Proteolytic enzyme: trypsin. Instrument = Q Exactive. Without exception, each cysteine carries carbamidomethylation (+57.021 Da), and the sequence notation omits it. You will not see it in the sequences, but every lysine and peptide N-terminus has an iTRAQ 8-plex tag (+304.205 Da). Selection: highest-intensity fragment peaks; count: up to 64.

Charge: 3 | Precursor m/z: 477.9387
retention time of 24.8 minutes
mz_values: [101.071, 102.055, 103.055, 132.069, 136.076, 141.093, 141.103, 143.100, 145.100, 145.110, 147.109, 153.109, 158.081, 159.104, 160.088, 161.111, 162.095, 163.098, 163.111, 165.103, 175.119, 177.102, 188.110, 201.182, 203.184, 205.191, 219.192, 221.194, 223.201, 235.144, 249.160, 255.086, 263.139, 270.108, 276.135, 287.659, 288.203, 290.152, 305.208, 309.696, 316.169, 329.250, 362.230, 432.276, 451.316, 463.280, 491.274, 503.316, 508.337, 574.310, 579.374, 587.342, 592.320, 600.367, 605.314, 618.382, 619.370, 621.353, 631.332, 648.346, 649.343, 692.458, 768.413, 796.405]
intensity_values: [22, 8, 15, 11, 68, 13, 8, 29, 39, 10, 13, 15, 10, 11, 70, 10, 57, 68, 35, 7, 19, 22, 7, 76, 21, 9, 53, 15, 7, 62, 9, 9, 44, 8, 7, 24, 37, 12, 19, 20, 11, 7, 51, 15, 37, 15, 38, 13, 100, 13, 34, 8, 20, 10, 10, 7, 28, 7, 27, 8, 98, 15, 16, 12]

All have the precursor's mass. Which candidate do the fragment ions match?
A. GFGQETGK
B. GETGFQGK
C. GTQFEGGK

It's B: GETGFQGK. b and y ions that find a matching peak: 3 for A, 7 for B and 4 for C.

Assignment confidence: 0.99
Matched peaks: 101.071 [imm(Q)] | 102.055 [imm(E)] | 305.208 [intact tag] | 362.230 [b1] | 451.316 [y1] | 463.280 [a2] | 491.274 [b2] | 508.337 [y2] | 574.310 [b3-H2O] | 592.320 [b3] | 618.382 [y3-H2O] | 619.370 [y3-NH3] | 631.332 [b4-H2O] | 649.343 [b4] | 768.413 [a5] | 796.405 [b5]